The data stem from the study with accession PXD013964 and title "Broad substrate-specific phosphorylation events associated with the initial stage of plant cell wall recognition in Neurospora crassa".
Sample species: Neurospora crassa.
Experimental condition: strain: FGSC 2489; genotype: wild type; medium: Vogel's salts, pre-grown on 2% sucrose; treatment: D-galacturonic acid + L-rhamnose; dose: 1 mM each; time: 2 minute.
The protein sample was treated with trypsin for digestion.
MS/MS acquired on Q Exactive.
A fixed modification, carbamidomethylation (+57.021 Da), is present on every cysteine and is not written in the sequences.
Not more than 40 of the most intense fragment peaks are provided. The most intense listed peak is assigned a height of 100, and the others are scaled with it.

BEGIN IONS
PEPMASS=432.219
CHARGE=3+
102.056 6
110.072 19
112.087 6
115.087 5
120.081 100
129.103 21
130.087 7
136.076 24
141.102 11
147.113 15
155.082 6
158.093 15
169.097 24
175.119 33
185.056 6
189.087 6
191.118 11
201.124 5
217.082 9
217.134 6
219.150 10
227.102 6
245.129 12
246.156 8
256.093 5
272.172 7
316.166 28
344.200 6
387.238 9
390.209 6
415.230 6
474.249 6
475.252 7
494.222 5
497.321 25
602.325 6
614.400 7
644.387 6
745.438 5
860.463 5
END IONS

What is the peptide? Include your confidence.
FASEDTFPKPR
Confidence: 0.99

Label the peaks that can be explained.
ion	m/z
y(1)	175.119
y(2)	272.172
y(4)	497.321
y(5)	644.387
y(6)	745.438
y(7)	860.463
y(1)-NH3	158.093
a(2)	191.118
internal SE-CO	189.087
internal SE	217.082
internal FP-CO	217.134
internal FP	245.129
imm E	102.056
imm R-NH3	112.087
imm F	120.081

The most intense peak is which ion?
At m/z 120.081 the ion is imm F, which denotes the immonium ion of phenylalanine.

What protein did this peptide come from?
WH2 domain-containing protein (NCU03089, Q7SCZ7), residues 418 to 428.

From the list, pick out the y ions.
y1, y2, y4, y5, y6 and y7.